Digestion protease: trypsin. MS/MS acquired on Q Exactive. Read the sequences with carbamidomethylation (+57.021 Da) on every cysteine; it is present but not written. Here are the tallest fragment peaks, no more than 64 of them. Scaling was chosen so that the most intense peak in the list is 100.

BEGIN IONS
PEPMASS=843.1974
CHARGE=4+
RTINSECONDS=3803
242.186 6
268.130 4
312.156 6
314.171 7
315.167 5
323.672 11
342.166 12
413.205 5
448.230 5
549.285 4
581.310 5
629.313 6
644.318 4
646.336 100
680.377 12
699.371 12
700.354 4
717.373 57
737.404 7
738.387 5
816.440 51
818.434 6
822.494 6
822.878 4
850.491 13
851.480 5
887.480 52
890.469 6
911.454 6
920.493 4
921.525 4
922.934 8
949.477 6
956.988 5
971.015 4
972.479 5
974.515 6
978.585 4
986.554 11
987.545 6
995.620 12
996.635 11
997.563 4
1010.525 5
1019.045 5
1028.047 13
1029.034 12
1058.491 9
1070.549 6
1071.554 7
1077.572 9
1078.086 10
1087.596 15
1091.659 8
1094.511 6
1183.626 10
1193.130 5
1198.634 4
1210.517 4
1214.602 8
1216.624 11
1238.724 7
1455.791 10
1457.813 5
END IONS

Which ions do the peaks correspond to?
y(3) 448.230
y(4) 549.285
y(5) 646.336
y(5)++ 323.672
y(6) 717.373
y(7) 816.440
y(8) 887.480
y(9) 986.554
y(10) 1087.596
y(11) 1216.624
b(2) 242.186
b(8) 822.494
b(10) 978.585
b(11) 1091.659
b(12) 1238.724
b(14) 1455.791
b(18)++ 920.493
b(19)++ 971.015
b(20)++ 1028.047
b(21)++ 1077.572
y(5)-NH3 629.313
y(6)-H2O 699.371
y(6)-NH3 700.354
y(10)-NH3 1070.549
y(11)-H2O 1198.634
y(18)-NH3++ 949.477
b(20)-H2O++ 1019.045
b(23)-H2O++ 1183.626
VTN internal 315.167
PPFPAA internal 581.310
y(10)-NH3 13C 1071.554

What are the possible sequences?
LKPPFPAAVGLFGCPSTVTNVETVAVAPTICR - 99%